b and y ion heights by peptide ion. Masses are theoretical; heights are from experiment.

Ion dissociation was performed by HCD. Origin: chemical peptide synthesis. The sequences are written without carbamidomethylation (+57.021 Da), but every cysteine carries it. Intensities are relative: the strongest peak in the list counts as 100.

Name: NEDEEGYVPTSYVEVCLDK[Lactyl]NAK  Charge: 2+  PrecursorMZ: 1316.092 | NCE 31
147.11 27 y1+
218.15 28 y2+
244.09 71 b2+
332.19 29 y3+
359.12 55 b3+
488.16 61 b4+
532.31 37 y4+
617.20 34 b5+
647.34 38 y5+
674.23 50 b6+
760.42 16 y6+
837.29 100 b7+
936.36 92 b8+
1019.52 1 y8+
1134.46 6 b10+
1137.04 1 y19++
1148.56 2 y9+
1207.52 3 b20++
1243.04 4 b21++
1247.63 20 y10+
1259.07 19 y21++
1384.55 7 b12+
1410.69 4 y11+
1695.83 4 y14+
2014.98 8 y17+

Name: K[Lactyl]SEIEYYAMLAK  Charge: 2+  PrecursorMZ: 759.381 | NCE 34
147.11 35 y1+
218.15 36 y2+
288.16 65 b2+
331.23 38 y3+
417.20 100 b3+
462.27 36 y4+
530.28 13 b4+
533.31 37 y5+
696.37 24 y6+
822.39 10 b6+
859.44 31 y7+
988.48 58 y8+
1101.56 42 y9+
1230.61 55 y10+
1317.64 49 y11+

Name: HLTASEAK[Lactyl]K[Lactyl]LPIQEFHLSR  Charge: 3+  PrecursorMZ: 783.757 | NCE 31
175.12 36 y1+
251.15 31 b2+
262.15 24 y2+
320.16 1 b6++
330.18 7 y5++
375.24 15 y3+
455.74 3 b8++
512.29 16 y4+
555.79 12 b9++
563.80 48 y9++
620.35 16 y10++
659.36 15 y5+
710.35 19 b7+
788.40 10 y6+
845.95 1 b14++
910.46 45 b8+
916.46 36 y7+
920.50 4 y14++
999.54 2 y16++
1029.55 8 y8+
1044.56 3 b17++
1106.60 8 y18++
1110.58 23 b9+
1126.60 100 y9+
1223.66 13 b10+
1239.68 18 y10+
1320.72 2 b11+
1439.80 2 y11+
1639.92 2 y12+

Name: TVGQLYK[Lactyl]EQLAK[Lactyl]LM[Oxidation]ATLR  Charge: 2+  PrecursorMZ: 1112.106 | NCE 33
175.12 51 y1+
201.12 79 b2+
258.14 18 b3+
288.20 19 y2+
386.20 54 b4+
389.25 27 y3+
460.29 40 y4+
499.29 26 b5+
607.32 53 y5+
662.35 23 b6+
720.41 67 y6+
920.52 61 y7+
991.56 100 y8+
1104.64 50 y9+
1232.70 60 y10+
1361.75 96 y11+
1561.86 74 y12+
1724.93 57 y13+
1838.01 17 y14+